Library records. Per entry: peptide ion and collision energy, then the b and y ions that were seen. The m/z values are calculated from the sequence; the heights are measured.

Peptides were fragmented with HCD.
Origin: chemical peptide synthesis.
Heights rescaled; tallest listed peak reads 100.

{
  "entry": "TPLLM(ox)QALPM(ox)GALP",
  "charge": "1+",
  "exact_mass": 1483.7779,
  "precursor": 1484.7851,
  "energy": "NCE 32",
  "peakList": {"312.192": [39, "b3"],"425.276": [44, "b4"],"572.311": [39, "b5"],"601.301": [85, "y6"],"700.370": [51, "b6"],"771.407": [100, "b7"],"884.491": [66, "b8"]}
}

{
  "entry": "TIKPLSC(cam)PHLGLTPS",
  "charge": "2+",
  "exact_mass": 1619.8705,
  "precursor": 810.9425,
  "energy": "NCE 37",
  "peakList": {"203.103": [100, "y2"],"215.139": [18, "b2"],"304.150": [15, "y3"],"724.399": [9, "y7"],"821.452": [21, "y8"],"1068.514": [6, "y10"],"1181.598": [9, "y11"],"1204.651": [9, "b11"],"1278.651": [40, "y12"]}
}

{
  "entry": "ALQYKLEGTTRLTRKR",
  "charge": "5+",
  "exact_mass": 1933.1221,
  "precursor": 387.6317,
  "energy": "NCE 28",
  "peakList": {"175.119": [68, "y1"],"185.128": [19, "b2"],"303.214": [7, "y2"],"313.187": [5, "b3"],"363.560": [35, "y9+++"],"406.574": [43, "y10+++"],"444.269": [100, "y11+++"],"486.967": [51, "y12+++"],"541.321": [70, "y13+++"],"544.836": [18, "y9++"],"609.357": [23, "y10++"],"665.899": [29, "y11++"]}
}

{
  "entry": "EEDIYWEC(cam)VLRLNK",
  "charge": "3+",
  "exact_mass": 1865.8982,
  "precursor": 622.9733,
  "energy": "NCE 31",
  "peakList": {"147.113": [7, "y1"],"259.092": [6, "b2"],"261.156": [7, "y2"],"371.750": [1, "y6++"],"374.119": [6, "b3"],"374.240": [4, "y3"],"451.766": [9, "y7++"],"487.203": [1, "b4"],"516.287": [20, "y8++"],"530.341": [12, "y4"],"609.327": [59, "y9++"],"643.425": [16, "y5"],"690.858": [100, "y10++"],"742.493": [10, "y6"],"747.400": [8, "y11++"],"804.914": [16, "y12++"],"869.435": [3, "y13++"],"902.524": [31, "y7"],"1031.567": [38, "y8"],"1217.646": [8, "y9"],"1380.709": [1, "y10"]}
}

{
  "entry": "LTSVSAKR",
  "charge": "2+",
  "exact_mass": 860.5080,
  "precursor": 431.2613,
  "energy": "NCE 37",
  "peakList": {"175.119": [100, "y1"],"215.139": [45, "b2"],"231.145": [4, "y4++"],"280.679": [3, "y5++"],"303.214": [3, "y2"],"374.251": [6, "y3"],"461.283": [39, "y4"],"560.352": [15, "y5"],"647.383": [63, "y6"],"748.431": [22, "y7"]}
}

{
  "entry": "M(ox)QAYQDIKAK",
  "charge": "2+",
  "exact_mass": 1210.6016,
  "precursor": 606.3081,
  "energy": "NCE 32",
  "peakList": {"147.113": [20, "y1"],"218.150": [39, "y2"],"276.101": [69, "b2"],"346.245": [34, "y3"],"347.138": [55, "b3"],"433.243": [2, "y7++"],"459.329": [33, "y4"],"468.761": [2, "y8++"],"510.202": [9, "b4"],"638.260": [2, "b5"],"702.414": [28, "y6"],"753.287": [12, "b6"],"865.478": [76, "y7"],"936.515": [100, "y8"],"1064.573": [9, "y9"]}
}

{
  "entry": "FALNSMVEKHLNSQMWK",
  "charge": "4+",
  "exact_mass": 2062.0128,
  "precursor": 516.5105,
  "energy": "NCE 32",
  "peakList": {"147.113": [100, "y1"],"219.113": [74, "b2"],"333.192": [39, "y2"],"464.233": [21, "y3"],"467.243": [10, "y11+++"],"522.258": [36, "y8++"],"533.272": [25, "b5"],"539.934": [10, "y13+++"],"577.948": [13, "y14+++"],"586.306": [25, "y9++"],"615.643": [14, "y15+++"],"650.827": [45, "y10++"],"679.323": [28, "y5"],"692.856": [10, "b12++"],"700.361": [87, "y11++"],"765.881": [47, "y12++"],"793.366": [35, "y6"],"809.397": [84, "y13++"],"866.419": [95, "y14++"],"906.450": [32, "y7"],"1043.509": [36, "y8"],"1171.604": [11, "y9"],"1300.647": [11, "y10"]}
}

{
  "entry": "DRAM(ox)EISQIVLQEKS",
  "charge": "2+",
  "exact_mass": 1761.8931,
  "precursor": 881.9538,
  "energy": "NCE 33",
  "peakList": {"234.145": [86, "y2"],"272.135": [11, "b2"],"363.187": [38, "y3"],"410.187": [15, "b7++"],"474.216": [69, "b8++"],"491.246": [30, "y4"],"516.290": [7, "y9++"],"530.758": [76, "b9++"],"580.292": [24, "b10++"],"604.330": [65, "y5"],"619.250": [21, "b5"],"703.398": [22, "y6"],"732.334": [36, "b6"],"819.367": [17, "b7"],"824.440": [9, "y14++"],"947.425": [100, "b8"],"1031.573": [10, "y9"],"1060.509": [83, "b9"],"1159.578": [92, "b10"],"1272.662": [54, "b11"],"1400.720": [23, "b12"],"1529.763": [19, "b13"]}
}

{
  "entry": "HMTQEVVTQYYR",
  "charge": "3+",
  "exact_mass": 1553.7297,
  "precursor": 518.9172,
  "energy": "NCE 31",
  "peakList": {"175.119": [9, "y1"],"249.610": [3, "b4++"],"269.107": [18, "b2"],"314.131": [11, "b5++"],"315.156": [1, "y4++"],"338.182": [8, "y2"],"363.666": [4, "b6++"],"365.680": [6, "y5++"],"370.154": [6, "b3"],"413.200": [1, "b7++"],"415.214": [1, "y6++"],"463.724": [4, "b8++"],"498.213": [20, "b4"],"501.246": [34, "y3"],"627.255": [94, "b5"],"629.304": [32, "y4"],"726.324": [53, "b6"],"730.352": [100, "y5"],"825.392": [10, "b7"],"829.420": [57, "y6"],"928.489": [5, "y7"],"1054.499": [1, "b9"],"1057.531": [1, "y8"]}
}

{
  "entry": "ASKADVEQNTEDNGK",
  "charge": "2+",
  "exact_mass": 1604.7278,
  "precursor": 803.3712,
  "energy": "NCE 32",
  "peakList": {"147.113": [9, "y1"],"159.076": [5, "b2"],"204.134": [32, "y2"],"287.171": [23, "b3"],"318.177": [49, "y3"],"358.208": [52, "b4"],"433.204": [37, "y4"],"473.235": [58, "b5"],"562.247": [23, "y5"],"572.304": [42, "b6"],"663.294": [29, "y6"],"701.346": [19, "b7"],"724.337": [74, "y13++"],"730.318": [1, "b14++"],"767.853": [27, "y14++"],"777.337": [50, "y7"],"829.405": [13, "b8"],"905.396": [38, "y8"],"943.448": [9, "b9"],"1034.438": [100, "y9"],"1044.496": [5, "b10"],"1133.507": [47, "y10"],"1173.538": [9, "b11"],"1248.534": [76, "y11"],"1288.565": [18, "b12"],"1319.571": [69, "y12"],"1402.608": [3, "b13"],"1447.666": [2, "y13"],"1459.630": [2, "b14"]}
}

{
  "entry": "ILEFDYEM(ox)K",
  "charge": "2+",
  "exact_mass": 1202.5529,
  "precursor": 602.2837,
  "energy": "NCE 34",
  "peakList": {"147.113": [5, "y1"],"227.175": [100, "b2"],"294.148": [57, "y2"],"356.218": [15, "b3"],"423.191": [19, "y3"],"424.678": [1, "y6++"],"545.742": [1, "y8++"],"586.254": [41, "y4"],"701.281": [32, "y5"],"848.349": [62, "y6"],"977.392": [92, "y7"],"1090.476": [36, "y8"]}
}

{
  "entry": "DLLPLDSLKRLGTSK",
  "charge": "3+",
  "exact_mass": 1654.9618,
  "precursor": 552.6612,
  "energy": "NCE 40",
  "peakList": {"147.113": [44, "y1"],"229.118": [100, "b2"],"234.145": [4, "y2"],"342.202": [3, "b3"],"392.214": [3, "y4"],"495.309": [8, "y9++"],"498.292": [2, "b9++"],"505.298": [2, "y5"],"552.339": [14, "b5"],"552.822": [15, "y10++"],"609.364": [17, "y11++"],"657.891": [47, "y12++"],"661.396": [6, "b12++"],"661.399": [6, "y6"],"714.433": [6, "y13++"],"755.435": [2, "b14++"],"789.494": [6, "y7"],"902.578": [2, "y8"],"989.610": [7, "y9"],"1104.637": [12, "y10"],"1217.721": [3, "y11"]}
}

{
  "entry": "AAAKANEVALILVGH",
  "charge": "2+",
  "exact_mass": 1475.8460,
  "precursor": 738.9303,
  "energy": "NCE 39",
  "peakList": {"143.081": [18, "b2"],"156.077": [100, "y1"],"213.098": [82, "y2"],"214.119": [5, "b3"],"312.167": [24, "y3"],"328.672": [1, "b7++"],"342.214": [6, "b4"],"378.206": [4, "b8++"],"413.251": [14, "b5"],"413.725": [3, "b9++"],"425.251": [14, "y4"],"470.267": [1, "b10++"],"527.294": [9, "b6"],"538.335": [4, "y5"],"583.351": [1, "b12++"],"651.419": [2, "y6"],"656.336": [7, "b7"],"722.456": [2, "y7"],"755.405": [4, "b8"],"821.524": [1, "y8"],"826.442": [11, "b9"],"939.526": [8, "b10"],"1052.610": [3, "b11"],"1064.610": [1, "y10"],"1135.647": [1, "y11"]}
}